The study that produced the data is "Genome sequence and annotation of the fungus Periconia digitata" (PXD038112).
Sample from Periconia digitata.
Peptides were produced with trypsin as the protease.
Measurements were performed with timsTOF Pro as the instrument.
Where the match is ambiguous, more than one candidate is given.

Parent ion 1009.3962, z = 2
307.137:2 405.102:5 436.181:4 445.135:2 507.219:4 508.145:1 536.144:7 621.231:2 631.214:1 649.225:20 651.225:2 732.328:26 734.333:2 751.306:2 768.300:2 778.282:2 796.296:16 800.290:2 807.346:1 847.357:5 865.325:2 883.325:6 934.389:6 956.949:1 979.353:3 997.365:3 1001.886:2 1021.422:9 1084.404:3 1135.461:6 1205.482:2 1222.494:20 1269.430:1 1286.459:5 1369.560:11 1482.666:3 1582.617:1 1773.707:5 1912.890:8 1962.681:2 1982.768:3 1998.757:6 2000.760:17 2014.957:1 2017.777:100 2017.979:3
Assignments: 307.137 [y2] | 436.181 [y3] | 507.219 [y4] | 732.328 [y6] | 847.357 [y7] | 934.389 [y8] | 1021.422 [y9] | 1135.461 [y10] | 1222.494 [y11] | 1369.560 [y12] | 807.346 [y14 2+] | 1773.707 [y15] | 405.102 [b3] | 536.144 [b4] | 649.225 [b5] | 796.296 [b6] | 883.325 [b7] | 997.365 [b8] | 1084.404 [b9] | 1286.459 [b11] | 1582.617 [b14] | 631.214 [b5-H2O] | 778.282 [b6-H2O] | 865.325 [b7-H2O] | 979.353 [b8-H2O] | 1269.430 [b11-NH3] | 621.231 [a5] | 768.300 [a6] | 2017.777 [prec]
Sequence: DEC(cam)MLFSNSSDPQAEC(cam)K
Estimated probability: 0.99
Precursor error: -4.2 ppm | Backbone bonds with an ion: 13 of 16 | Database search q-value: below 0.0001 | Source protein: Cytochrome c oxidase copper chaperone (PDIGIT_LOCUS4586, A0A9W4UAS4) | Taxon: Periconia digitata | Neutral mass: 2016.778 Da | Order taken from the database: D1-E2, P12-Q13, C16-K17